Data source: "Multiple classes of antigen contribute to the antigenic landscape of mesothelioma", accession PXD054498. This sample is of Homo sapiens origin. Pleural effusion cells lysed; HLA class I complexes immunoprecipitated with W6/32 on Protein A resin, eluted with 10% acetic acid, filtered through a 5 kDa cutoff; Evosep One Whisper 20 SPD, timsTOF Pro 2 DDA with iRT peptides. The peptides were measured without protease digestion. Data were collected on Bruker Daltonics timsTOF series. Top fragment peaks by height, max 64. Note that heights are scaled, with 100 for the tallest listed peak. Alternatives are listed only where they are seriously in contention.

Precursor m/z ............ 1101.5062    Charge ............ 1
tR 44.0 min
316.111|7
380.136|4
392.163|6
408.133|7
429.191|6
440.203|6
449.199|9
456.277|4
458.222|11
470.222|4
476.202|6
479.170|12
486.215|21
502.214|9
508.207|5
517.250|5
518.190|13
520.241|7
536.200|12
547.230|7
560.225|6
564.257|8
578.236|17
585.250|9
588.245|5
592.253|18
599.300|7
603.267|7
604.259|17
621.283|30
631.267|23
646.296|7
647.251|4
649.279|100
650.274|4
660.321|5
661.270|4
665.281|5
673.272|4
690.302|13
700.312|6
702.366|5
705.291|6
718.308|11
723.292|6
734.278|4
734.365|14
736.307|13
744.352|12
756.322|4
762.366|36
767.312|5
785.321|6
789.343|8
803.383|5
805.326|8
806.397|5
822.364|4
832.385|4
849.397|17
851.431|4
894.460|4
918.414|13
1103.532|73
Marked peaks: 449.199 is b4, 578.236 is b5, 649.279 is b6, 762.366 is b7, 849.397 is b8, 560.225 is b5-H2O, 631.267 is b6-H2O, 744.352 is b7-H2O, 918.414 is b9-H2O, 621.283 is a6, 734.365 is a7, 316.111 is int. DEA, 408.133 is int. YDE, 429.191 is int. DEAI, 479.170 is int. YDEA, 650.274 is b6 M+1
Peptide call: GIYDEAISSF, firm, 99%
Modifications: none
Chemical formula: C50H72N10O18
Precursor mass error: -3.3 ppm
Intensity explained: 43%
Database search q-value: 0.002
Organism: Homo sapiens
Observed mass: 1100.499 Da